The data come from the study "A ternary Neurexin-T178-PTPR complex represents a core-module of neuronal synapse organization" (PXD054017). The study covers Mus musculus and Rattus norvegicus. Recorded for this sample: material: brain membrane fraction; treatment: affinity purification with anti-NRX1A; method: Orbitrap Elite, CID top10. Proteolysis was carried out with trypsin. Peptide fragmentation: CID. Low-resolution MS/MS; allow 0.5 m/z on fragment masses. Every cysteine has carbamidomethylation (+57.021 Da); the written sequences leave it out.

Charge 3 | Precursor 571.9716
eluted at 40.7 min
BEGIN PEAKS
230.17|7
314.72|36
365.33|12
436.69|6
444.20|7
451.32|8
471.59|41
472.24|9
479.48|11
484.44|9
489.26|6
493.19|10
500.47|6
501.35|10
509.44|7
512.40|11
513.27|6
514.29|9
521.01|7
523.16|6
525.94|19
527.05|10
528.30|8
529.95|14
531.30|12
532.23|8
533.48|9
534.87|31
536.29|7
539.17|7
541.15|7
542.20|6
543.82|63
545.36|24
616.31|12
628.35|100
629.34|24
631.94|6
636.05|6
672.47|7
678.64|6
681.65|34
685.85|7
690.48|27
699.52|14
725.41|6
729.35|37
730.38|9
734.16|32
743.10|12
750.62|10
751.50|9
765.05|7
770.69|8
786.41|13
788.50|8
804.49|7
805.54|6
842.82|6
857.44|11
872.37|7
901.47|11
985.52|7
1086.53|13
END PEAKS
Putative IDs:
- TKSPAEEELTPSAVVR | 50%
- TKSPAEEEITPSAVVR | 50%
Leucine and isoleucine cannot be told apart here.
Measured neutral mass: 1712.893 Da
Marked peaks, assuming the first: {"230.17": "b2", "314.72": "y6^2", "365.33": "y7^2", "436.69": "b8^2", "444.20": "y4", "484.44": "b9-H2O^2", "493.19": "b9^2", "514.29": "y5-NH3", "531.30": "y5", "534.87": "b10-H2O^2", "543.82": "b10^2", "628.35": "y6", "629.34": "y6 M+1", "636.05": "b12^2", "690.48": "y13-H2O^2", "699.52": "y13^2", "725.41": "b7-H2O", "729.35": "y7", "730.38": "y7 M+1", "743.10": "y14^2", "770.69": "b15^2", "872.37": "b8", "985.52": "b9", "1086.53": "b10"}